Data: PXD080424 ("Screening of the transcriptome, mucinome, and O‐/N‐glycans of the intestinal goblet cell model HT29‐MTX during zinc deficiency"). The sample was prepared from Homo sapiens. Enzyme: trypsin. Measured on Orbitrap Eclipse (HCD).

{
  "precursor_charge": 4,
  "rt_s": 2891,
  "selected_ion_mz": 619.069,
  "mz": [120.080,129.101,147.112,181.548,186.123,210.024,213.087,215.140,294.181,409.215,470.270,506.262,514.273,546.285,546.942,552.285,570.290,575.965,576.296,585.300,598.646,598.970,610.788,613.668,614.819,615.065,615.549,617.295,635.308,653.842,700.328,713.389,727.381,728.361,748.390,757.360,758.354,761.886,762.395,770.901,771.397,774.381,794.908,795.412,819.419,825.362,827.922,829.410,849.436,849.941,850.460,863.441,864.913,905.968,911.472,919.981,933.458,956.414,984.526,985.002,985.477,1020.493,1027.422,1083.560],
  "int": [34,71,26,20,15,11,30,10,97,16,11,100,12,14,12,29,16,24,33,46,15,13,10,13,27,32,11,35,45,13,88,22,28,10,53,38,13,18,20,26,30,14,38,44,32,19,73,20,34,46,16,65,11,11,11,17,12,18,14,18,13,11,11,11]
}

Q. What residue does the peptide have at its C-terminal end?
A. That is lysine (K).

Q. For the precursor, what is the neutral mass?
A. Multiplying (m/z − 1.00728) by 4 gives a neutral mass of 2472.247 Da.

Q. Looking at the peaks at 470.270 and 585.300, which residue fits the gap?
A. Subtraction gives 115.030, which matches the residue mass of aspartate (D) (115.027).

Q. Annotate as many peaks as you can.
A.
y1+ 147.11
y2+ 294.18
y3+ 409.22
y4+ 506.26
y5+ 635.31
y6+ 748.39
y7+ 819.42
y8+ 933.46
y9+ 1020.49
y14++ 794.91
b4+ 470.27
b5+ 585.30
b6+ 700.33
b7+ 757.36
b12++ 653.84
b13++ 727.38
b14++ 770.90
b14+++ 514.27
b15++ 827.92
b15+++ 552.29
b16++ 863.44
b16+++ 575.97
b17++ 919.98
y1-H2O+ 129.10
y5-H2O+ 617.30
y15-H2O++ 849.94
y15-NH3++ 850.46
b14-H2O++ 761.89
b14-NH3++ 762.40
b17-NH3++ 911.47
prec-NH3++++ 614.82
int(GK) 186.12
int(PD) 213.09
imm F 120.08
b16+++ 13C 576.30
prec-NH3++++ 13C 615.07
b14++ 13C 771.40
y14++ 13C 795.41

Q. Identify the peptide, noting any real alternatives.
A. RIAEDDGKPRPAFSNALEPDFK
Reliability: 99%
Next best: -

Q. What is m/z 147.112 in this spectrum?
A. m/z 147.112 corresponds to y1+, i.e. the last residue (K), charge 1+.

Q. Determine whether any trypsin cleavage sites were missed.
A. Missed after R1; count 1.

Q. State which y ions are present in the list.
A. y1, y2, y3, y4, y5, y6, y7, y8, y9 and y14.